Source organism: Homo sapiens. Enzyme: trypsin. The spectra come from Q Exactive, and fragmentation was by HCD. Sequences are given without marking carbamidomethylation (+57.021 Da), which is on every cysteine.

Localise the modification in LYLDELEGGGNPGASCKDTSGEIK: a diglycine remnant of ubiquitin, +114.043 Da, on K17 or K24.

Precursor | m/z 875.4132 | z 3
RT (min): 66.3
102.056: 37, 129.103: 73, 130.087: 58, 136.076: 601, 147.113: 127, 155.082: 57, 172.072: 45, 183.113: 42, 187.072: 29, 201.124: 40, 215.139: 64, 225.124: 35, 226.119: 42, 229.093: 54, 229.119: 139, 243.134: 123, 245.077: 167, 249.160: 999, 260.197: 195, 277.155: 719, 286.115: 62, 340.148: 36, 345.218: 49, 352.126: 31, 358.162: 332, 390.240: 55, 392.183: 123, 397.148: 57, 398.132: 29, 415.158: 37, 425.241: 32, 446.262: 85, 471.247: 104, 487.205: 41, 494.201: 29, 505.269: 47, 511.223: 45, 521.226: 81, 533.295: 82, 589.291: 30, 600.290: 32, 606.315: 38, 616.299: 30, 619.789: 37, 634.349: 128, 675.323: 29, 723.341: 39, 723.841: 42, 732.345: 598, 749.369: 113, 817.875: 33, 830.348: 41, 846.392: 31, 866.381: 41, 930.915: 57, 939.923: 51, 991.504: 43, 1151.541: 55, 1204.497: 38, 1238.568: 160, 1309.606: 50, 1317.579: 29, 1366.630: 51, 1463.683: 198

The modification is on K17: LYLDELEGGGNPGASCK(+114.04)DTSGEIK. On the basis of y1 at 147.113, y2 at 260.197 and y7 at 749.369, the site that fits is K17, not K24.

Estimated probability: 0.99
Matched peaks: [(102.056, "imm(E)"), (129.103, "y1-H2O"), (130.087, "y1-NH3"), (136.076, "imm(Y)"), (147.113, "y1"), (155.082, "int(PG)"), (172.072, "int(GN)"), (187.072, "int(EG)"), (201.124, "int(LD-CO)"), (215.139, "int(EL-CO)"), (225.124, "int(EL-H2O)"), (226.119, "int(PGA)"), (229.093, "int(GGN)"), (229.119, "int(LD)"), (243.134, "int(EL)"), (245.077, "int(DE)"), (249.160, "a2"), (260.197, "y2"), (277.155, "b2"), (286.115, "int(GGGN)"), (358.162, "int(LDE)"), (390.240, "b3"), (392.183, "int(YLD)"), (446.262, "y4"), (471.247, "int(LDEL)"), (487.205, "int(DELE)"), (505.269, "b4"), (521.226, "int(YLDE)"), (533.295, "y5"), (616.299, "b5-H2O"), (619.789, "y10(2+)"), (723.341, "y13-H2O(2+)"), (723.841, "y13-H2O(2+) iso1"), (732.345, "y13(2+)"), (749.369, "y7"), (817.875, "y15(2+)"), (846.392, "y16(2+)"), (866.381, "y17-NH3(2+)"), (930.915, "y18-NH3(2+)"), (991.504, "y8"), (1151.541, "y9"), (1238.568, "y10"), (1309.606, "y11"), (1366.630, "y12"), (1463.683, "y13")]